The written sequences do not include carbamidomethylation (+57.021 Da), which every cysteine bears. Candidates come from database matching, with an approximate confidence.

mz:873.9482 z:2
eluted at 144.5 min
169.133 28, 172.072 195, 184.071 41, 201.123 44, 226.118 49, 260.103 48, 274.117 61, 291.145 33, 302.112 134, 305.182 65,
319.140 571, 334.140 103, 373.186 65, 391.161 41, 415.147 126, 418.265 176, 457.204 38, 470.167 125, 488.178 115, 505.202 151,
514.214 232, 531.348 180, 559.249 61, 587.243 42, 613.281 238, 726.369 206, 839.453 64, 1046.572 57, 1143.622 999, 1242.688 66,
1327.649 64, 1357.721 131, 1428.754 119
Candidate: NGFADVPSDDVVILSAK
Estimated confidence: firm, 99%
Mods: none
Error: -1.0 ppm
Explained intensity: 82%
From protein: Peptidyl-prolyl cis-trans isomerase A (ppiA, Q59641)
Residues: 169-185
Protein's organism: Pseudomonas aeruginosa
Neutral mass: 1745.882 Da
Order not fixed by the main ion series: N1-G2, S8-V12, S15-K17
Peak identities:
- 172.072: b(2)
- 201.123: y(2)-NH3
- 291.145: a(3)
- 302.112: b(3)-NH3
- 305.182: y(3)
- 319.140: b(3)
- 334.140: internal FAD
- 391.161: internal GFAD
- 415.147: internal PSDD
- 418.265: y(4)
- 488.178: b(5)-NH3
- 505.202: b(5)
- 514.214: internal PSDDV
- 531.348: y(5)
- 587.243: b(6)-NH3
- 613.281: internal PSDDVV
- 1046.572: y(10)
- 1143.622: y(11)
- 1242.688: y(12)
- 1357.721: y(13)
- 1428.754: y(14)

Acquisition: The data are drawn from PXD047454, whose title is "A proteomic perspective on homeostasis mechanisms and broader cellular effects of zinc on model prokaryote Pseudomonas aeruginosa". Taxon: Pseudomonas aeruginosa PAO1. The sample: material: cells; medium: M9 minimal medium; time: 16 h (mid-log phase). Enzyme: trypsin. For these measurements the instrument was Q Exactive.